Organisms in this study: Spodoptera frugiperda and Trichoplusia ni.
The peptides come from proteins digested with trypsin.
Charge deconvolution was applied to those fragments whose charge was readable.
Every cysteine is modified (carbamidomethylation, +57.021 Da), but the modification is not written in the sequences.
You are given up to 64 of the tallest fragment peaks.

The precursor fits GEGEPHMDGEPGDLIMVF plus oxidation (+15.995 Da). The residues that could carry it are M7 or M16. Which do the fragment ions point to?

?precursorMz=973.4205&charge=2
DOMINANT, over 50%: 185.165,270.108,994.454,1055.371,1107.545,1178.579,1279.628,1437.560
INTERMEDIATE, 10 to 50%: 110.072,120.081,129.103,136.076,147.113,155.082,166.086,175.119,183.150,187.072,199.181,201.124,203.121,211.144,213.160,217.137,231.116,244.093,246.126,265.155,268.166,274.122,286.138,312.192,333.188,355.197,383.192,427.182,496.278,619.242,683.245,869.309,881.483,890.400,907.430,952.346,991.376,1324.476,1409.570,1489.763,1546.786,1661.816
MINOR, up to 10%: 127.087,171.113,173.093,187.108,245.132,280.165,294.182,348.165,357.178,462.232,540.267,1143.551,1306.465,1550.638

GEGEPHM[Oxidation]DGEPGDLIMVF, modified at M7. The assignment to M7 agrees with b10 at 1055.371, b13 at 1324.476 and b14 at 1437.560, while the assignment to M16 does not.

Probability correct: 95%
Annotation:
110.07: imm(H)
120.08: imm(F)
166.09: y1
187.07: b2
244.09: b3
265.16: y2
869.31: b8
991.38: b10-CH4SO
1055.37: b10
1306.47: b13-H2O
1324.48: b13
1409.57: a14
1437.56: b14
1550.64: b15